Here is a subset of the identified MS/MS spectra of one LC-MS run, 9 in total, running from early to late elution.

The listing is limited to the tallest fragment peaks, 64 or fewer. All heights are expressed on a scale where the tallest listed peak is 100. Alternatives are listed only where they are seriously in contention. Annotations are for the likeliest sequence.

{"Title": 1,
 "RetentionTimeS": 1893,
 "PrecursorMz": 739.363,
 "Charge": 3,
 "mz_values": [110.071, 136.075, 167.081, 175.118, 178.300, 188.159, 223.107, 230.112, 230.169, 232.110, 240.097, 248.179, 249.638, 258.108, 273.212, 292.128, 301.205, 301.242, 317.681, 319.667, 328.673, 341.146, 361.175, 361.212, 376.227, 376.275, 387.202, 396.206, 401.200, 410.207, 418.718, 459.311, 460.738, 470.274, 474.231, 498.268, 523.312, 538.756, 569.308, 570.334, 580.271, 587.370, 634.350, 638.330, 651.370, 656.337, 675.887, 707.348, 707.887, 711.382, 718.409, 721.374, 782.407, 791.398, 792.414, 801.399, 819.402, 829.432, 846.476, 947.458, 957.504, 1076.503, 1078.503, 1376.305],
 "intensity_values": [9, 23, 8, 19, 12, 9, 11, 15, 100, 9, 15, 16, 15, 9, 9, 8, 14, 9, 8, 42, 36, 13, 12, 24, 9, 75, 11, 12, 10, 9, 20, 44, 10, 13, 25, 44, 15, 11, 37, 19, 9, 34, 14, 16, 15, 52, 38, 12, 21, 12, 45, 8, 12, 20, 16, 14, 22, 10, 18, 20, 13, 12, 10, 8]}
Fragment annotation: 376.275 is y(1) | 523.312 is y(2) | 651.370 is y(3) | 782.407 is y(4) | 361.212 is b(1) | 498.268 is b(2) | 249.638 is b(2)++ | 569.308 is b(3) | 656.337 is b(4) | 328.673 is b(4)++ | 819.402 is b(5) | 410.207 is b(5)++ | 947.458 is b(6) | 474.231 is b(6)++ | 1076.503 is b(7) | 538.756 is b(7)++ | 459.311 is y(2)-CH4SO | 587.370 is y(3)-CH4SO | 634.350 is y(3)-NH3 | 718.409 is y(4)-CH4SO | 638.330 is b(4)-H2O | 319.667 is b(4)-H2O++ | 801.399 is b(5)-H2O | 401.200 is b(5)-H2O++ | 580.271 is b(8)-H2O++ | 470.274 is a(2) | 230.112 is TQ internal | 240.097 is QE-H2O internal | 258.108 is QE internal | 292.128 is YQ internal | 110.071 is immonium H | 136.075 is immonium Y | 230.169 is cleaved tag
Matches:
1. (+229.16)-MHASYQETQQMQM(+15.99)K(+229.16) isolated at M+1, probability 0.99
Protein match: Kinectin (Ktn1, Q61595)

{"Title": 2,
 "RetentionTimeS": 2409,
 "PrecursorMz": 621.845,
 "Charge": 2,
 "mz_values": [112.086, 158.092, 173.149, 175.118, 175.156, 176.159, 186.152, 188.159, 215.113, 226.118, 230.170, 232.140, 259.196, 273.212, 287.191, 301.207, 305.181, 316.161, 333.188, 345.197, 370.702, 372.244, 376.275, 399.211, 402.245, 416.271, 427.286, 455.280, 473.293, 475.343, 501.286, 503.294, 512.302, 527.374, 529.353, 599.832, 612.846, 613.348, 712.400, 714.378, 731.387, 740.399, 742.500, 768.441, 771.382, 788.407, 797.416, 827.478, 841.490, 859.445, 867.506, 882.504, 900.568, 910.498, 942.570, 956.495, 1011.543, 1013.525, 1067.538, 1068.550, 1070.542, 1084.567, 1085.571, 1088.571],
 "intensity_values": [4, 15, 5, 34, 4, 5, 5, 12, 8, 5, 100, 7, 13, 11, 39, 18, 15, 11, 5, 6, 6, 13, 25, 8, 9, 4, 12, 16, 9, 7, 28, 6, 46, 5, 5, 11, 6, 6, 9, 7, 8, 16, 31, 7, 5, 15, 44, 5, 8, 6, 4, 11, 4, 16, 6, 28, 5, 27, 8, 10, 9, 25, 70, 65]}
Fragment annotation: 175.118 is y(1) | 232.140 is y(2) | 333.188 is y(3) | 503.294 is y(5) | 731.387 is y(7) | 788.407 is y(8) | 859.445 is y(9) | 956.495 is y(10) | 287.191 is b(1) | 455.280 is b(3) | 512.302 is b(4) | 740.399 is b(6) | 797.416 is b(7) | 910.498 is b(8) | 1011.543 is b(9) | 158.092 is y(1)-NH3 | 215.113 is y(2)-NH3 | 316.161 is y(3)-NH3 | 771.382 is y(8)-NH3 | 259.196 is a(1) | 427.286 is a(3) | 712.400 is a(6) | 882.504 is a(8) | 226.118 is PAG internal | 112.086 is immonium R-NH3 | 230.170 is cleaved tag
Matches:
1. (+229.16)-GPAGPMGLTGR, probability 0.99

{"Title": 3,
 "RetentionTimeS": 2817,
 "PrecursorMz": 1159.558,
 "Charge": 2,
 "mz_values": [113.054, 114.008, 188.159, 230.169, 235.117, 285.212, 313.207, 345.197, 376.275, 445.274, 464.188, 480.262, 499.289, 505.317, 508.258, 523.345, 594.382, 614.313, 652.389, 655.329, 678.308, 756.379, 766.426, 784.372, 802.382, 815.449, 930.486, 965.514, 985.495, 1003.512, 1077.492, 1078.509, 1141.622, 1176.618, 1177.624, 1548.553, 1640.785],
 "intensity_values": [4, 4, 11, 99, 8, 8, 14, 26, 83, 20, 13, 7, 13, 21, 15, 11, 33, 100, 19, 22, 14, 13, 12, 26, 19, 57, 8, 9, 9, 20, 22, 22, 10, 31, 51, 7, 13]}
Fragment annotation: 376.275 is y(1) | 523.345 is y(2) | 594.382 is y(3) | 766.426 is y(5) | 965.514 is y(7) | 1176.618 is y(9) | 678.308 is b(3) | 499.289 is b(2)-CH4SO | 614.313 is b(3)-CH4SO | 1077.492 is b(7)-CH4SO | 464.188 is DPHN internal | 230.169 is cleaved tag | 1177.624 is y(9) isotope
Matches:
1. (+229.16)-M(+15.99)WDPHNDPNAQGDAFK(+229.16) isolated at M+1, probability 0.85
2. none of these, probability 0.15

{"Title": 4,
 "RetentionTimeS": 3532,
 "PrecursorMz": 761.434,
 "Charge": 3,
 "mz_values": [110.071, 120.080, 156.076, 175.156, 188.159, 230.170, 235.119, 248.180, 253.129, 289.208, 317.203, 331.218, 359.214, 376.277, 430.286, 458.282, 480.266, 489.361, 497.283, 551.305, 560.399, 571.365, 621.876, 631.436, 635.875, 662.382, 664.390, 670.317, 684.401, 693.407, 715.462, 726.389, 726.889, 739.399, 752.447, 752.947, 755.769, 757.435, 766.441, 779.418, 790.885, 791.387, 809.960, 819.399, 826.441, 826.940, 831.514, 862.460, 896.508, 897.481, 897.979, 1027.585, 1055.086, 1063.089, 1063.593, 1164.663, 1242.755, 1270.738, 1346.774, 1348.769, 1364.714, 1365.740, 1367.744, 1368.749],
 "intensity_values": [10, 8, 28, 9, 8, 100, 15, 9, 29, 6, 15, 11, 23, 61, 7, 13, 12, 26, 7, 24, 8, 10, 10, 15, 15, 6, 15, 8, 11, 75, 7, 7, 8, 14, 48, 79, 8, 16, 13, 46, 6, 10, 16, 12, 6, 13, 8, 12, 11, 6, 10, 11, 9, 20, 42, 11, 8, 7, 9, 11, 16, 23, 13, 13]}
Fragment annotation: 376.277 is y(1) | 489.361 is y(2) | 560.399 is y(3) | 631.436 is y(4) | 831.514 is y(6) | 752.447 is y(10)++ | 809.960 is y(11)++ | 317.203 is b(1) | 480.266 is b(2) | 551.305 is b(3) | 664.390 is b(4) | 779.418 is b(5) | 726.389 is b(9)++ | 826.441 is b(11)++ | 897.481 is b(13)++ | 289.208 is a(1) | 755.769 is precursor-NH3+++ | 230.170 is cleaved tag | 726.889 is b(9)++ isotope | 752.947 is y(10)++ isotope | 897.979 is b(13)++ isotope
Matches:
1. (+229.16)-SYALN(+0.98)GK(+229.16)EEAEAALK(+229.16), probability 0.99
Protein match: Regulator of microtubule dynamics protein 3 (Rmdn3, Q3UJU9)

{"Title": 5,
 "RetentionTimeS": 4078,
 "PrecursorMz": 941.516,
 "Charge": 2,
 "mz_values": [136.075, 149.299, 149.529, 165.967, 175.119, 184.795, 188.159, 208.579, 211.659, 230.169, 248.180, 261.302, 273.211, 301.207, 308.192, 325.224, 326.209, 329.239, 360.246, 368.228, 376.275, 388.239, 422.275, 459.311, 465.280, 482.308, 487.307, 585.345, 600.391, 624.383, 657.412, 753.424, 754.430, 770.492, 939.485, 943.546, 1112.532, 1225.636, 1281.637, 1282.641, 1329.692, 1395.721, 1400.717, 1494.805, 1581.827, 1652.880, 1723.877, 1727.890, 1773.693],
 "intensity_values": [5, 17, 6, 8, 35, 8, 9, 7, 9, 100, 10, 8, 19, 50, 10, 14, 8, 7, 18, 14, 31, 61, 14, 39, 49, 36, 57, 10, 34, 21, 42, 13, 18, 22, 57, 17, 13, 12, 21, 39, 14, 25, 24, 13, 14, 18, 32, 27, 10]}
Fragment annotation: 175.119 is y(1) | 482.308 is y(4) | 624.383 is y(6) | 753.424 is y(7) | 939.485 is y(9) | 1281.637 is y(13) | 301.207 is b(1) | 388.239 is b(2) | 487.307 is b(3) | 600.391 is b(4) | 657.412 is b(5) | 770.492 is b(6) | 368.228 is y(3)-NH3 | 465.280 is y(4)-NH3 | 273.211 is a(1) | 360.246 is a(2) | 459.311 is a(3) | 230.169 is cleaved tag | 754.430 is y(7) isotope | 1282.641 is y(13) isotope
Matches:
1. (+229.16)-ASVLGLGDGEEAAPPLR isolated at M+1, probability 0.99
Protein match: Zinc finger protein 687 (Znf687, Q9D2D7)

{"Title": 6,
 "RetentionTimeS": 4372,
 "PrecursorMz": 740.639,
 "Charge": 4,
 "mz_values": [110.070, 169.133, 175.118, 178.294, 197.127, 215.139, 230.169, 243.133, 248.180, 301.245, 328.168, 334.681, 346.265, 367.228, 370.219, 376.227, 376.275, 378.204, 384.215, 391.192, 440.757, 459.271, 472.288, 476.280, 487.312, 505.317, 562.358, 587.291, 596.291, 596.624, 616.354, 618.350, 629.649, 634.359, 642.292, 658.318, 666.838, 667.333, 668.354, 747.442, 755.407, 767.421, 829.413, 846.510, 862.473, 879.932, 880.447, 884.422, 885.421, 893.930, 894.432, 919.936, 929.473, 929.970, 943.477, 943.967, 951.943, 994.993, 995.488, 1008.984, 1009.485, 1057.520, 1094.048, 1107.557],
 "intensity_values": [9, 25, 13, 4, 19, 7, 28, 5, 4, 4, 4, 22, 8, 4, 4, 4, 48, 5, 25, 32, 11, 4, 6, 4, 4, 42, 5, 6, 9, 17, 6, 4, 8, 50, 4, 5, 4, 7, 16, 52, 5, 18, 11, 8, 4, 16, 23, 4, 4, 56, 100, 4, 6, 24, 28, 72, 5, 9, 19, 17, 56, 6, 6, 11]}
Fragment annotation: 376.275 is y(1) | 505.317 is y(2) | 634.359 is y(3) | 747.442 is y(4) | 846.510 is y(5) | 472.288 is y(6)++ | 618.350 is b(3) | 755.407 is b(4) | 378.204 is b(4)++ | 666.838 is b(8)++ | 829.413 is b(11)++ | 893.930 is b(12)++ | 596.291 is b(12)+++ | 943.477 is b(13)++ | 1008.984 is b(14)++ | 1057.520 is b(15)++ | 487.312 is y(2)-H2O | 616.354 is y(3)-H2O | 1094.048 is y(16)-H2O++ | 658.318 is b(8)-NH3++ | 885.421 is b(12)-NH3++ | 301.245 is a(1) | 328.168 is VMP internal | 110.070 is immonium H | 230.169 is cleaved tag | 596.624 is b(12)+++ isotope | 894.432 is b(12)++ isotope
Matches:
1. (+229.16)-VW(+31.99)AHYEERPVEEVMPVLEEK(+229.16), probability 0.85
2. none of these, probability 0.15
Protein match: Staphylococcal nuclease domain-containing protein 1 (Snd1, Q78PY7)

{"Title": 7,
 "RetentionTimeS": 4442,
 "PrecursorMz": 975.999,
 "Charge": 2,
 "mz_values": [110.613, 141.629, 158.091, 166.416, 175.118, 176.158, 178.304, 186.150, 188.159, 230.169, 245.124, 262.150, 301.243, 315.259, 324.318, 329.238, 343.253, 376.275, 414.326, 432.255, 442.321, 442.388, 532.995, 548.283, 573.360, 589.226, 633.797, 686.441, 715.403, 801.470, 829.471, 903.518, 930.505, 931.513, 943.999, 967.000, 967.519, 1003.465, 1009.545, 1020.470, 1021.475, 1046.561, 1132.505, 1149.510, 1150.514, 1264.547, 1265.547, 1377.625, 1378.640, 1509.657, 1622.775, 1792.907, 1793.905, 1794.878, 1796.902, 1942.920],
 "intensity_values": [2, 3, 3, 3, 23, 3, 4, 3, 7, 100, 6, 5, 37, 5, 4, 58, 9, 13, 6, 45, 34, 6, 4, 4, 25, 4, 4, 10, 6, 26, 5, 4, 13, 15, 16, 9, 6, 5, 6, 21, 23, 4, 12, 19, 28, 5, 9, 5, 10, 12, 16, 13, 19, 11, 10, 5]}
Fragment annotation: 175.118 is y(1) | 262.150 is y(2) | 432.255 is y(4) | 1020.470 is y(10) | 1149.510 is y(11) | 1264.547 is y(12) | 1377.625 is y(13) | 329.238 is b(1) | 442.321 is b(2) | 573.360 is b(3) | 686.441 is b(4) | 801.470 is b(5) | 930.505 is b(6) | 158.091 is y(1)-NH3 | 245.124 is y(2)-NH3 | 1009.545 is b(7)-H2O | 301.243 is a(1) | 414.326 is a(2) | 589.226 is PTSGMD internal | 230.169 is cleaved tag | 931.513 is b(6) isotope | 1021.475 is y(10) isotope | 1150.514 is y(11) isotope | 1265.547 is y(12) isotope | 1378.640 is y(13) isotope
Matches:
1. (+229.16)-VLMLDEPTSGMDAVSR isolated at M+1, probability 0.99
Protein match: Phospholipid-transporting ATPase ABCA3 (Abca3, Q8R420)

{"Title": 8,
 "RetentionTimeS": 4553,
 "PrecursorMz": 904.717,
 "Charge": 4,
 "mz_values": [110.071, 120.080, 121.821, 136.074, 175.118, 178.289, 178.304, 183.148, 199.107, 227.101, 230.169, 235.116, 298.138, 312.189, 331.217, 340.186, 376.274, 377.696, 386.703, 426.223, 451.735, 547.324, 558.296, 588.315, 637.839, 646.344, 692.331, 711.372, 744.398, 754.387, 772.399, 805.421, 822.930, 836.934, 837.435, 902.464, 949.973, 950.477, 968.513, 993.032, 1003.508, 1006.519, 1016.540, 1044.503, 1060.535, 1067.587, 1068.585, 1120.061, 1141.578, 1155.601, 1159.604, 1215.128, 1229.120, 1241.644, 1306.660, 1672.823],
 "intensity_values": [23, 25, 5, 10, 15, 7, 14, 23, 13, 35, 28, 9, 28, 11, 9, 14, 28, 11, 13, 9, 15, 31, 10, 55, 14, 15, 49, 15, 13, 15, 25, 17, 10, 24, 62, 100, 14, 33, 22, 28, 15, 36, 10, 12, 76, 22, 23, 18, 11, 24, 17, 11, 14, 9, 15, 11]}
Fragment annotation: 175.118 is y(1) | 692.331 is y(6) | 805.421 is y(7) | 902.464 is y(8) | 451.735 is y(8)++ | 1003.508 is y(9) | 1060.535 is y(10) | 1159.604 is y(11) | 1306.660 is y(12) | 331.217 is b(1) | 588.315 is b(3) | 772.399 is b(5) | 968.513 is b(7) | 1067.587 is b(8) | 646.344 is b(10)++ | 836.934 is b(13)++ | 558.296 is b(13)+++ | 949.973 is b(15)++ | 1006.519 is b(16)++ | 1141.578 is y(11)-H2O | 754.387 is b(5)-H2O | 711.372 is b(11)-NH3++ | 199.107 is TP internal | 227.101 is PE internal | 235.116 is PH internal | 298.138 is PEA internal | 312.189 is TPI internal | 340.186 is PEL internal | 110.071 is immonium H | 120.080 is immonium F | 230.169 is cleaved tag | 837.435 is b(13)++ isotope | 950.477 is b(15)++ isotope | 1068.585 is b(8) isotope
Matches:
1. (+229.16)-TEQPSPVVHSFPHPELPEAFVGTPISNTSQR isolated at M+1, probability 0.99
Protein match: Protein ELYS (Ahctf1, Q8CJF7)

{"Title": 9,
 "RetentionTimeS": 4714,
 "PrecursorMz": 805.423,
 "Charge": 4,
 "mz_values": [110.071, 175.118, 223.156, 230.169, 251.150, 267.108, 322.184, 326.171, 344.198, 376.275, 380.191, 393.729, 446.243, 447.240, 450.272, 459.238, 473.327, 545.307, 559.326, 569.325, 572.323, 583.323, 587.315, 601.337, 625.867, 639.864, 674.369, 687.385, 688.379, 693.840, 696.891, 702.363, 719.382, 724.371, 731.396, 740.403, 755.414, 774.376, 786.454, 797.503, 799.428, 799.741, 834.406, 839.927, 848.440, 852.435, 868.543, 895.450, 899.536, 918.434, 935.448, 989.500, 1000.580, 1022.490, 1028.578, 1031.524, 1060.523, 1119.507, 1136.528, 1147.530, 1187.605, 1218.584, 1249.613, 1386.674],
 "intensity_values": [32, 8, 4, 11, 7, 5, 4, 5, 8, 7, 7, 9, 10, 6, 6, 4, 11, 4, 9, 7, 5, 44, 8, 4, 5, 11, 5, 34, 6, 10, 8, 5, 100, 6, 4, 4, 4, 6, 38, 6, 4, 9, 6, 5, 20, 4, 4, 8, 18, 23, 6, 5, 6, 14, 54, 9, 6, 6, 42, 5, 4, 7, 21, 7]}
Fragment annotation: 175.118 is y(1) | 587.315 is y(5) | 724.371 is y(6) | 852.435 is y(7) | 989.500 is y(8) | 1060.523 is y(9) | 1218.584 is y(11) | 895.450 is y(16)++ | 459.238 is b(2) | 572.323 is b(3) | 774.376 is b(5) | 918.434 is b(7) | 1031.524 is b(8) | 1187.605 is b(10) | 110.071 is immonium H | 230.169 is cleaved tag
Matches:
1. (+229.16)-NDISDSGIVGLQPIDFVASAHQHPVSER isolated at M+1, probability 0.90
Protein match: Glycosyltransferase 8 domain-containing protein 1 (Glt8d1, Q6NSU3)

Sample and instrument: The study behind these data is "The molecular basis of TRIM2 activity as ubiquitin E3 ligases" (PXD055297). The study's record names Homo sapiens and Mus musculus. Sample conditions: method: TMT isobaric labelling, high pH reversed-phase fractionation, nanoLC-MS/MS DDA; fraction: fraction 11. Protease: trypsin. Fragmented by HCD.